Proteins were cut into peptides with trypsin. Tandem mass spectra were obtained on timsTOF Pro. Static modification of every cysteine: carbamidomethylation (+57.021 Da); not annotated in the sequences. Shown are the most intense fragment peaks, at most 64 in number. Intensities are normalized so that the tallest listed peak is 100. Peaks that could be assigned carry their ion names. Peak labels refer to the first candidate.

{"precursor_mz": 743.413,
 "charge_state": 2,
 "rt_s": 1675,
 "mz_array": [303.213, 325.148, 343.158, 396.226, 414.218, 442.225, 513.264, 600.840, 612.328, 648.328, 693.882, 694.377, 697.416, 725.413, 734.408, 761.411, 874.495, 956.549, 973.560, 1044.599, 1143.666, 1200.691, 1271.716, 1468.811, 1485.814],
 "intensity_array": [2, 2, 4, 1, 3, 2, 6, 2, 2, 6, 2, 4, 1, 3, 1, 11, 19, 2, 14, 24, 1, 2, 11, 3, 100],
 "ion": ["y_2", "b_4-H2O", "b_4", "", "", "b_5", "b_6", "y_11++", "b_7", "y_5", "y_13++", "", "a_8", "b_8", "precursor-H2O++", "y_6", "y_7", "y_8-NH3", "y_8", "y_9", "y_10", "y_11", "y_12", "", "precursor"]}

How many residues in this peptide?
14 residues in total.

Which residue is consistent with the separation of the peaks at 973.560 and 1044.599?
Delta = 71.039; match: alanine (A) (residue mass 71.037).

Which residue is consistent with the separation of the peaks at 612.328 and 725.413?
The peaks are 113.085 apart, matching leucine or isoleucine (L/I) with residue mass 113.084.

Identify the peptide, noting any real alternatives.
- VDAGVAVLLTEDKR - 0.99

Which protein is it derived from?
Chitin biosynthesis protein CHS5 (PDIGIT_LOCUS12456, A0A9W4UR74), residues 10 to 23.

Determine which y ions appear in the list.
y2, y5, y6, y7, y8, y9, y10, y11, y12 and y13.